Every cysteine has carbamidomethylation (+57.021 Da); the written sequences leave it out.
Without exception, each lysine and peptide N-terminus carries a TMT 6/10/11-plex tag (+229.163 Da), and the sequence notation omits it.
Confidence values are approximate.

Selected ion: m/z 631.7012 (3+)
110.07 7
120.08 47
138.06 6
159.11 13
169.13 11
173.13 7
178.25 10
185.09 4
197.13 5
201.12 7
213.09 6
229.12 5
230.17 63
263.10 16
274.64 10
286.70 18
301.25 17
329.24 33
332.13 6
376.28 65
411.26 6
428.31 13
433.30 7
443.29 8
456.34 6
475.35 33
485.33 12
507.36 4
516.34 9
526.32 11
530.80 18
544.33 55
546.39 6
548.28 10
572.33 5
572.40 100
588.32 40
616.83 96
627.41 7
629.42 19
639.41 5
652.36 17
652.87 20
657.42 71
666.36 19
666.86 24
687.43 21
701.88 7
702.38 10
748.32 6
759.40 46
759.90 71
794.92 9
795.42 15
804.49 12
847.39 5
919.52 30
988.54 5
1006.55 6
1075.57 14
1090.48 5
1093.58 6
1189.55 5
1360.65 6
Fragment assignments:
- y1, 376.28
- y2, 475.35
- y3, 572.40
- y3²⁺, 286.70
- y4, 687.43
- b1, 329.24
- b3, 443.29
- b4, 544.33
- b5, 657.42
- b6, 804.49
- b7, 919.52
- b8, 1006.55
- b9, 1093.58
- b4-H2O, 526.32
- b5-H2O, 639.41
- b8-H2O, 988.54
- b9-H2O, 1075.57
- a1, 301.25
- a4, 516.34
- a5, 629.42
- internal PV-CO, 169.13
- internal SL-CO, 173.13
- internal DP-CO, 185.09
- internal PV, 197.13
- internal SL, 201.12
- internal DP, 213.09
- internal LD, 229.12
- internal FD, 263.10
- imm. F, 120.08
- cleaved tag, 230.17
Candidates, best first:
1. VGGTIFDSSLDPVK (confidence 0.99)
Modified residues: only the fixed ones; Molecular formula: C80[13C]8H143N17[15N]2O26; Calculated mass: 1892.0661 Da; Backbone bonds with an ion: 12 of 13; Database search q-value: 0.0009; Measured neutral mass: 1892.082 Da

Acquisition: Taxonomy: Desulfitobacterium hafniense DCB-2. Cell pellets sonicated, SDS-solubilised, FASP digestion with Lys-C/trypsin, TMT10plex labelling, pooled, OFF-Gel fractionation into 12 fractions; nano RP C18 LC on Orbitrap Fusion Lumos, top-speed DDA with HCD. Sample conditions: strain: DCB-2; material: cells; extract: OFF-Gel peptide fraction; fraction: 01. The digesting enzyme was trypsin. Fragmentation by HCD; spectra measured on Orbitrap Fusion Lumos.